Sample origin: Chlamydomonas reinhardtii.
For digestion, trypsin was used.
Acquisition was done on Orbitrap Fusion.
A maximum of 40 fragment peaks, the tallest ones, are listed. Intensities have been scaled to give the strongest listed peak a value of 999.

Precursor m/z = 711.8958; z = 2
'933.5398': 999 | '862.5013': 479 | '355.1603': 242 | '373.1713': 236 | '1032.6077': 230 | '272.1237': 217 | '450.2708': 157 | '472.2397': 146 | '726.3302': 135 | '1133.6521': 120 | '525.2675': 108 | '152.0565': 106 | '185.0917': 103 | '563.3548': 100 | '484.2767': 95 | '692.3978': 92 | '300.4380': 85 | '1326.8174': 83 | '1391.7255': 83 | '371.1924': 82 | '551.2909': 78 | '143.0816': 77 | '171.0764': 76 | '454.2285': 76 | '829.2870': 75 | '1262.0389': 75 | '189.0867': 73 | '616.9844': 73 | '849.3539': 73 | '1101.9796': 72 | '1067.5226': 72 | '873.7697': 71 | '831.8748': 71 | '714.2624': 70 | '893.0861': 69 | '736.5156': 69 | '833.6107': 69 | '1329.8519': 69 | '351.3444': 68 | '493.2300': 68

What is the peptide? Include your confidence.
STTTVAGLELFGVK (prob. 0.99)

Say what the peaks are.
- 450.2708: y4
- 563.3548: y5
- 692.3978: y6
- 862.5013: y8
- 933.5398: y9
- 1032.6077: y10
- 1133.6521: y11
- 189.0867: b2
- 171.0764: b2-H2O
- 272.1237: b3-H2O
- 373.1713: b4-H2O
- 472.2397: b5-H2O
- 371.1924: internal AGLE

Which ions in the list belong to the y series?
y4, y5, y6, y8, y9, y10 and y11.

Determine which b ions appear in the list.
b2.